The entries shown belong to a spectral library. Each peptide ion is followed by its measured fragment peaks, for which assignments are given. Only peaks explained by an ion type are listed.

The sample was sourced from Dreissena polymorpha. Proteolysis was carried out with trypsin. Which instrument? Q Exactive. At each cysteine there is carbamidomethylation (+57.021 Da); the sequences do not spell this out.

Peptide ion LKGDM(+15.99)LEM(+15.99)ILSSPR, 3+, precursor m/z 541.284
-----
803.394[126] (b7),
672.407[118] (y6),
559.321[650] (y5),
446.234[999] (y4),
402.196[128] (b7²⁺),
359.197[158] (y3),
272.172[282] (y2),
255.145[139] (y2-NH3),
175.119[931] (y1),
158.093[134] (y1-NH3)
-----
Certainty: near certain, 98%

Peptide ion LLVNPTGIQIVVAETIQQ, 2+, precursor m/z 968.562
-----
1247.775[80] (b12),
1148.704[259] (b11),
1049.638[299] (b10),
1032.607[57] (b10-NH3),
936.555[324] (b9),
808.493[257] (b8),
791.466[78] (b8-NH3),
695.406[99] (b7),
610.358[177] (internal PTGIQI),
497.271[151] (internal PTGIQ),
472.239[60] (y4-NH3),
440.287[134] (b4),
401.203[53] (internal VAET),
388.220[52] (y3),
371.193[60] (y3-NH3),
369.213[107] (internal PTGI),
343.199[72] (internal TIQ),
341.219[130] (internal QIV),
326.243[74] (b3),
302.135[102] (internal AET),
300.155[56] (internal VAE),
284.124[211] (internal AET-H2O),
275.135[478] (y2),
258.108[817] (y2-NH3),
257.124[999] (y2-H2O),
227.176[350] (b2),
199.181[171] (a2),
147.076[153] (y1)
-----
Certainty: near certain, 99%

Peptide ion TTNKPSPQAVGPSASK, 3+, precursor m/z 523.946
-----
1125.603[31] (y12),
716.386[41] (y8),
645.350[46] (y7),
627.341[31] (y13²⁺),
546.288[234] (y6),
489.270[46] (y5),
297.154[30] (internal PQA),
234.144[44] (y2),
203.102[52] (b2),
185.091[31] (b2-H2O),
147.113[123] (y1),
130.086[158] (y1-NH3),
129.102[999] (y1-H2O)
-----
Certainty: near certain, 99%

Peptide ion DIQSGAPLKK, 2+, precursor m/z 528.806
-----
828.487[119] (y8),
811.465[155] (y8-NH3),
810.479[43] (y8-H2O),
700.436[349] (y7),
682.423[17] (y7-H2O),
613.406[110] (y6),
556.381[21] (y5),
485.343[255] (y4),
414.749[18] (y8²⁺),
406.239[148] (y8-NH3²⁺),
405.745[170] (y8-H2O²⁺),
357.177[24] (b3),
339.239[165] (internal PLK),
339.165[13] (b3-H2O),
275.207[104] (y2),
257.198[22] (y2-H2O),
242.187[18] (internal LK),
229.118[173] (b2),
226.118[12] (internal GAP),
216.098[45] (internal QS),
211.144[65] (internal PL),
201.123[999] (a2),
183.150[44] (internal PL-CO),
147.112[111] (y1),
130.086[66] (y1-NH3),
129.102[252] (y1-H2O),
101.071[246] (Imm-Q),
88.040[14] (a1),
86.097[111] (Imm-L/I),
84.081[97] (Imm-K-NH3),
84.045[91] (Imm-Q-NH3)
-----
Certainty: near certain, 99%

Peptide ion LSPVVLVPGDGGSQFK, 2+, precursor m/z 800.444
-----
1203.637[108] (y12),
1104.566[137] (y11),
991.483[193] (y10),
892.417[999] (y9),
875.388[24] (y9-NH3),
795.365[41] (y8),
738.341[42] (y7),
623.316[125] (y6),
609.404[73] (b6),
508.351[68] (internal PVVLV),
496.315[122] (b5),
478.298[24] (b5-H2O),
468.319[23] (a5),
409.281[196] (internal PVVL),
397.245[57] (b4),
383.229[39] (internal SPVV),
369.249[44] (a4),
298.176[21] (b3),
296.197[243] (internal PVV),
284.161[71] (internal SPV),
280.167[34] (b3-H2O),
213.159[50] (internal VL),
201.123[63] (b2),
197.129[250] (internal PV),
185.092[41] (internal SP),
183.113[21] (b2-H2O),
173.129[61] (a2),
169.134[197] (internal PV-CO),
147.113[39] (y1),
130.086[22] (y1-NH3),
129.102[205] (y1-H2O),
120.081[151] (Imm-F)
-----
Certainty: near certain, 99%

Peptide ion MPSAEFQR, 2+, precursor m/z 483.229
-----
834.411[452] (y7),
737.358[848] (y6),
719.350[46] (y6-H2O),
650.328[339] (y5),
579.290[310] (y4),
450.245[182] (y3),
417.709[386] (y7²⁺),
385.172[49] (internal PSAE),
316.130[24] (b3),
303.178[110] (y2),
286.151[77] (y2-NH3),
256.130[40] (internal PSA),
238.118[45] (internal PSA-H2O),
229.098[57] (b2),
201.105[90] (a2),
185.092[150] (internal PS),
175.119[257] (y1),
167.081[39] (internal PS-H2O),
159.076[43] (internal SA),
158.092[59] (y1-NH3),
157.097[144] (internal PS-CO),
131.082[23] (internal SA-CO),
120.081[318] (Imm-F),
112.087[47] (Imm-R-NH3),
104.053[857] (Imm-M),
102.055[120] (Imm-E),
101.072[44] (Imm-Q),
84.045[98] (Imm-E-H2O),
70.066[999] (Imm-P)
-----
Certainty: near certain, 99%